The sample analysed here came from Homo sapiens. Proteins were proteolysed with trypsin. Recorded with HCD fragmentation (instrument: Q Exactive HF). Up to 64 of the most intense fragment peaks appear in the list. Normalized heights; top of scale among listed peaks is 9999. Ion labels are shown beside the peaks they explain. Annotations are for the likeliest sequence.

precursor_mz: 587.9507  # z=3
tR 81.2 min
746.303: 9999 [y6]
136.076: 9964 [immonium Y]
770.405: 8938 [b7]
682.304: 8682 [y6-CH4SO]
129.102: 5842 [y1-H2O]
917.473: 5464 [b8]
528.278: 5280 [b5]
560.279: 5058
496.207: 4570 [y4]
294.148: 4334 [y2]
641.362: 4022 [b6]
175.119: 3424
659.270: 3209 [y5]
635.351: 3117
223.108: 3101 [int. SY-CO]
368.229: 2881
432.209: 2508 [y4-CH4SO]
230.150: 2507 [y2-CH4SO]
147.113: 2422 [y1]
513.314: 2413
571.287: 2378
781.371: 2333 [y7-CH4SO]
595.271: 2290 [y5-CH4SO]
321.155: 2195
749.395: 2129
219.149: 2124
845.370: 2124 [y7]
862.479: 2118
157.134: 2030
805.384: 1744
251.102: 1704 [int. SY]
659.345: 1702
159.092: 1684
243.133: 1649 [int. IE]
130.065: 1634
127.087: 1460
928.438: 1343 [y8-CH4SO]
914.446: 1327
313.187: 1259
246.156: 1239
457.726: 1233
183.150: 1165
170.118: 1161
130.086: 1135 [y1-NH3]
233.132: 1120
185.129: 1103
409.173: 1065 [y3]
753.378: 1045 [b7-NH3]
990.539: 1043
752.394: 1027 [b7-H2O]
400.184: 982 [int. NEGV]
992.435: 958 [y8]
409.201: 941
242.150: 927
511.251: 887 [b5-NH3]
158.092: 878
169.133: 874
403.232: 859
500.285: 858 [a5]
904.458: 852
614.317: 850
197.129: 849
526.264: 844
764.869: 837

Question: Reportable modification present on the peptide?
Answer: Yes, the following: oxidation on M14.

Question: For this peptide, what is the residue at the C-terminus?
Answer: Lysine, K.

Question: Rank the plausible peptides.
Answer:
1. KNEGVIEFVSYSDM[Oxidation]K [near certain, 99%]